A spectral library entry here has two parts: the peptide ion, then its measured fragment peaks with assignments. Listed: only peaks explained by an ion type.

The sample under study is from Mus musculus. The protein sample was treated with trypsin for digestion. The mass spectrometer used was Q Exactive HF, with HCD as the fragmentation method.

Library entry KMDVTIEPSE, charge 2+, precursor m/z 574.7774
[130.050,145] y(1)-H2O
[148.061,303] y(1)
[217.082,179] y(2)-H2O
[235.091,615] y(2)
[314.135,147] y(3)-H2O
[332.145,1000] y(3)
[375.170,112] b(3)
[557.275,103] b(5)-H2O
[688.372,122] b(6)
[817.411,208] b(7)
Match confidence: 0.99